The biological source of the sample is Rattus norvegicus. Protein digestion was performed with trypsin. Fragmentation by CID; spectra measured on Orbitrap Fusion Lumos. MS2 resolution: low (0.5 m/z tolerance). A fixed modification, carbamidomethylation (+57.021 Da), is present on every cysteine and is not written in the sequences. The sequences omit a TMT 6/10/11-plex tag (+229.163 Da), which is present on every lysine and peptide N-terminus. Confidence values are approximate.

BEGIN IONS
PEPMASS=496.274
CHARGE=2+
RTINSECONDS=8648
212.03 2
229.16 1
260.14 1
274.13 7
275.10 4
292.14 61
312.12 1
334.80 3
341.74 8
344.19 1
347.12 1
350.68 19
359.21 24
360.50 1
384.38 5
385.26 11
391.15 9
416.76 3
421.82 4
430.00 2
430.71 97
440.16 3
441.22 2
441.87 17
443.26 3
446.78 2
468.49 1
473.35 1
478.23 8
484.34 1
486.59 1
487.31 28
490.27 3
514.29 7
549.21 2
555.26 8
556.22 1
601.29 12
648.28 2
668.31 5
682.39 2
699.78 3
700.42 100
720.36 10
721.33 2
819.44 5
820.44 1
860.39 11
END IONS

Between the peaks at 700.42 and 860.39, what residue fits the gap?
Gap of 159.97 observed, consistent with residue mass 160.03 for cysteine (C) with carbamidomethylation.

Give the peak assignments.
700.42	b5
292.14	y2
487.31	precursor-H2O^2
601.29	b4
860.39	b6
391.15	y3
478.23	y4
514.29	b3
274.13	y2-H2O
443.26	b2
549.21	y5
682.39	b5-H2O

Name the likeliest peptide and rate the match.
NVASVCL
Match confidence: secure, 99%
Alternative assignments: none

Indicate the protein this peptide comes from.
Large ribosomal subunit protein uL10 (Rplp0, P19945), residues 221 to 227; number of other genes with the same peptide: 1.

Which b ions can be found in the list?
b2, b3, b4, b5 and b6.

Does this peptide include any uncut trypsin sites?
None were missed.

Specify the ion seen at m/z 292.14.
At m/z 292.14 the ion is y2, which denotes the last 2 residues (CL), charge 1+.